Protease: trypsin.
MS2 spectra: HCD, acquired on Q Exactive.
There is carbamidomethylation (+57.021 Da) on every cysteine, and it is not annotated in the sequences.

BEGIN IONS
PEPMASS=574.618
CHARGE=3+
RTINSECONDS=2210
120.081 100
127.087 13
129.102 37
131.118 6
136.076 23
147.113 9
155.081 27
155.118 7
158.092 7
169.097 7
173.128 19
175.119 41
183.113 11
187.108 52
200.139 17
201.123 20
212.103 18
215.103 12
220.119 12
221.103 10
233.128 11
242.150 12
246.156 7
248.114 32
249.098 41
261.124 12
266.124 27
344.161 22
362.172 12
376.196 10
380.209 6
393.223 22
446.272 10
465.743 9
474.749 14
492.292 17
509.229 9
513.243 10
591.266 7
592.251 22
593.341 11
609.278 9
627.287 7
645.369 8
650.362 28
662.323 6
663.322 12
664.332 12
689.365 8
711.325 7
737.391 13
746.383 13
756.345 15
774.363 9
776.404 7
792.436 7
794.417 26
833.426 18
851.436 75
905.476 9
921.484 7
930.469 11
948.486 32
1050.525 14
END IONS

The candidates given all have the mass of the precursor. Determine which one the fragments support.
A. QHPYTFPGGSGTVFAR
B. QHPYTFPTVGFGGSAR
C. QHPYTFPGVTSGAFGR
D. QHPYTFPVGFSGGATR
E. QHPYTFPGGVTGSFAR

(A)
Matched fragment ions of the b and y series: 14 for A, 8 for B, 8 for C, 7 for D and 11 for E.

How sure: 99%
Marked peaks: Imm-F 120.081, PG-CO internal 127.087, Imm-Y 136.076, PG internal 155.081, y1-NH3 158.092, TV-CO internal 173.128, y1 175.119, TV-H2O internal 183.113, TV internal 201.123, PGG internal 212.103, PY-CO internal 233.128, y2 246.156, b2-H2O 248.114, b2-NH3 249.098, PY internal 261.124, b2 266.124, PYT-H2O internal 344.161, PYT internal 362.172, y3-NH3 376.196, y3 393.223, y10-H2O 2+ 465.743, y10 2+ 474.749, y4 492.292, y5 593.341, b5-H2O 609.278, b5 627.287, y6 650.362, y7 737.391, b6-H2O 756.345, b6 774.363, y8-H2O 776.404, y8 794.417, y9-H2O 833.426, y9 851.436, y10-H2O 930.469, y10 948.486